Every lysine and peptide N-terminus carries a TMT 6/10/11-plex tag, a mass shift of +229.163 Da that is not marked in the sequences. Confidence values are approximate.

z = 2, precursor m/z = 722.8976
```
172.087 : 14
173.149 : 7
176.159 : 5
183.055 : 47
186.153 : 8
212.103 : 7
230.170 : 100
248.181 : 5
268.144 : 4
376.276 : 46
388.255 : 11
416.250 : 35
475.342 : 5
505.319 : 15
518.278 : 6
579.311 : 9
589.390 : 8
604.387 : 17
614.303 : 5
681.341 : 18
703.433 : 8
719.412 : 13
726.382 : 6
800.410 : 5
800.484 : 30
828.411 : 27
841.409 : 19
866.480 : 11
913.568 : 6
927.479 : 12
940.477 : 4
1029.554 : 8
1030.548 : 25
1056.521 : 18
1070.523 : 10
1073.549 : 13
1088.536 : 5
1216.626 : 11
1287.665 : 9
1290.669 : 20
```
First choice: WYFDVEK 0.99
Mods: only the fixed ones
Calculated monoisotopic mass: 1443.7804 Da
Mass error: +0.2 ppm
Cleavages seen: 6 of 6
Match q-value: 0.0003
Precursor neutral mass: 1443.781 Da
Residues whose order the peaks leave open: none
Ion assignments: 376.276 = y1, 505.319 = y2, 604.387 = y3, 719.412 = y4, 866.480 = y5, 1029.554 = y6, 416.250 = b1, 579.311 = b2, 726.382 = b3, 841.409 = b4, 940.477 = b5, 388.255 = a1, 230.170 = whole tag

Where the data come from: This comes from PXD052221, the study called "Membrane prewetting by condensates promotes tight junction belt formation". The sample originates from Canis lupus familiaris. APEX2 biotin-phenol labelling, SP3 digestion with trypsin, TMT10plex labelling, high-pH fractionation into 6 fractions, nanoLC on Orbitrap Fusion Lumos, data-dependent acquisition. The sample: strain: MDCK-II. Enzyme: trypsin. Instrument of acquisition: Orbitrap Fusion Lumos.